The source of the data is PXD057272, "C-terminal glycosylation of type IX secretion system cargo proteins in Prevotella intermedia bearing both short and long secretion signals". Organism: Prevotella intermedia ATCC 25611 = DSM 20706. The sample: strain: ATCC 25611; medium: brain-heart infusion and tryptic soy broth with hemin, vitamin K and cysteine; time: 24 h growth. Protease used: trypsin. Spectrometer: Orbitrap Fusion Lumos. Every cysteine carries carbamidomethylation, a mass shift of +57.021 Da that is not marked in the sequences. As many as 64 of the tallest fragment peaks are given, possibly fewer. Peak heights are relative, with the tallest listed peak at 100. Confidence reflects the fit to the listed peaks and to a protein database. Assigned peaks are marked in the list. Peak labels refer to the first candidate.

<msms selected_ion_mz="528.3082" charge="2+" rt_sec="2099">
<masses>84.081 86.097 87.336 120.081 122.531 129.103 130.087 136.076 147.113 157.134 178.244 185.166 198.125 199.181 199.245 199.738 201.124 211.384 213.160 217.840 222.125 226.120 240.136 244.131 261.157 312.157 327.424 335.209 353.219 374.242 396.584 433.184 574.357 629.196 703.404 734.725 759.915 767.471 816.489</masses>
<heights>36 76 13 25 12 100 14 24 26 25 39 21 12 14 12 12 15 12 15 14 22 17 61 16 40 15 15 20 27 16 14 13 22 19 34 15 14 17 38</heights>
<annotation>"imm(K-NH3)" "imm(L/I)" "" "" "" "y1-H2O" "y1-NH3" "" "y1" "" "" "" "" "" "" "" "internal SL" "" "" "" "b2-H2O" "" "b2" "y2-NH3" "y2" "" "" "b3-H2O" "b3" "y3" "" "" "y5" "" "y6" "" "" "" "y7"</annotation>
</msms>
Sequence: [-17.0265]-QKIESLLNK, almost certain, 99%
PTMs: cyclisation to pyroglutamate on the N-terminus
Elemental formula: C47H82N12O15
Matched intensity: 59%
Bond coverage: 6 of 8
Neutral mass: 1054.602 Da